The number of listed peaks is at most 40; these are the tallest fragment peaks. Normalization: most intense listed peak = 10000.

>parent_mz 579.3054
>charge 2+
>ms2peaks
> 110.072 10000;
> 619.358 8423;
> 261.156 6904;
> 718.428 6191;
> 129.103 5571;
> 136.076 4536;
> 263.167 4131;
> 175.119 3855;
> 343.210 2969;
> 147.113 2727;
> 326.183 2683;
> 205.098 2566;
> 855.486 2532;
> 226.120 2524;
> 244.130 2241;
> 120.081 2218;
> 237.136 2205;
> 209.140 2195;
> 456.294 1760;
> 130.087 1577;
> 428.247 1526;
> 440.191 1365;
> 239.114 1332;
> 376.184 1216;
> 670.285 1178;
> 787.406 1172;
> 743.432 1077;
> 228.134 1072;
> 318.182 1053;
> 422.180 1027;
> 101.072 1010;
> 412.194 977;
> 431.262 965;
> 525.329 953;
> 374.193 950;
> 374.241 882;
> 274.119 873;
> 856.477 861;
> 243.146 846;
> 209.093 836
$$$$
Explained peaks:
110.072  H immonium
136.076  Y immonium
175.119  y1
209.140  internal HV-CO
237.136  internal HV
239.114  internal TH
326.183  y3-NH3
343.210  y3
412.194  a4
422.180  b4-H2O
428.247  y7++
440.191  b4
456.294  y4
619.358  y5
718.428  y6
855.486  y7
First choice: NSTHVYIPAR, probability 99%
Precursor mass error: -2.3 ppm
Matched intensity: 54%
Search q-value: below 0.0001
Observed mass: 1156.596 Da
Order taken from the database: N1-T3, P8-A9

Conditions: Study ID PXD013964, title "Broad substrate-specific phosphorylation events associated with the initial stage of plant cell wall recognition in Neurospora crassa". The biological material was derived from Neurospora crassa. Sample conditions: strain: FGSC 2489; genotype: wild type; medium: Vogel's salts, pre-grown on 2% sucrose; treatment: cellobiose; dose: 0.5%; time: 2 minute. Proteins were digested with trypsin. Spectra from Q Exactive.